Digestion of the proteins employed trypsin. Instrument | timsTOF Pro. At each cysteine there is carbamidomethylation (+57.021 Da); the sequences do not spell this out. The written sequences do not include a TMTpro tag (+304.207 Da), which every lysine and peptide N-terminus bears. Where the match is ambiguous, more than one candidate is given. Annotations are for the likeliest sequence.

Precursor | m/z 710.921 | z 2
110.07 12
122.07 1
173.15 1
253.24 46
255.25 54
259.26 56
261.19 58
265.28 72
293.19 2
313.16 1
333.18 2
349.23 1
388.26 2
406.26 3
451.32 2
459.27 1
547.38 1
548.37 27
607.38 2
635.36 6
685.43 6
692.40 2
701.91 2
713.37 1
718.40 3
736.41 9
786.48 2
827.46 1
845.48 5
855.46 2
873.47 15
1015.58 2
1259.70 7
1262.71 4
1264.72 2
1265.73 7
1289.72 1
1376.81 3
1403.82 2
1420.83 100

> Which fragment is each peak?
* 110.07 = immonium H
* 406.26 = b1
* 451.32 = y1
* 548.37 = y2
* 635.36 = b3
* 685.43 = y3
* 701.91 = p-H2O 2+
* 736.41 = b4
* 786.48 = y4
* 845.48 = a5
* 855.46 = b5-H2O
* 873.47 = b5
* 1015.58 = y6
* 1420.83 = p

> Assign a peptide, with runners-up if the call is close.
TTQTHPK
Probability correct: 99%
Also possible: none

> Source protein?
Hydroxysteroid dehydrogenase-like protein 2 (I79_012714, G3HPK0), residues 43 to 49 (other genes whose proteins hold it: 3).